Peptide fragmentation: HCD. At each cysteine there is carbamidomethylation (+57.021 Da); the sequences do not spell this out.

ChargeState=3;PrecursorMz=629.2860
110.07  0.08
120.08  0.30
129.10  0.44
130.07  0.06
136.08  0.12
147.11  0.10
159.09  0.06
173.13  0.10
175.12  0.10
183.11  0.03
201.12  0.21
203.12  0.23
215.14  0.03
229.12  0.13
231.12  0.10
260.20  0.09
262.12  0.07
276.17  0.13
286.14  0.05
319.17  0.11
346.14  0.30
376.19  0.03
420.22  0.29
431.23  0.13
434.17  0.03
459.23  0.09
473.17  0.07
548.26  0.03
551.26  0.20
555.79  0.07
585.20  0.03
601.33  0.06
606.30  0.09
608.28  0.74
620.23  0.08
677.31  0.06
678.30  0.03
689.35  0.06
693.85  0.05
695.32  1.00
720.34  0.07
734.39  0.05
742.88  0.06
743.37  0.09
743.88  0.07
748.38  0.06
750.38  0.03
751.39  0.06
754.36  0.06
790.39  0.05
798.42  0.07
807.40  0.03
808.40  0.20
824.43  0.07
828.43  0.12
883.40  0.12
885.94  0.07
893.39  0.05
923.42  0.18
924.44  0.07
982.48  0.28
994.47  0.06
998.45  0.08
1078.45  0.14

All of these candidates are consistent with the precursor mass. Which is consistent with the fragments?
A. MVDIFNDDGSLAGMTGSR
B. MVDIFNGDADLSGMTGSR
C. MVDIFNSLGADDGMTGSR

Option B. Matching b and y ions: 10 for A, 15 for B and 10 for C.

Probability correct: 99%
Peak assignments: Imm-F = 120.08 | internal-LS-CO = 173.13 | y1 = 175.12 | internal-LS-H2O = 183.11 | internal-LS = 201.12 | a2 = 203.12 | internal-DI = 229.12 | b2 = 231.12 | internal-FN = 262.12 | y3 = 319.17 | b3 = 346.14 | internal-DIF = 376.19 | y4 = 420.22 | a4 = 431.23 | internal-FNGD = 434.17 | b4 = 459.23 | y5 = 551.26 | b5 = 606.30 | y6 = 608.28 | y7-H2O = 677.31 | y7 = 695.32 | b6 = 720.34 | y8-H2O = 790.39 | y8 = 808.40 | y9 = 923.42 | y10 = 994.47 | b10 = 1078.45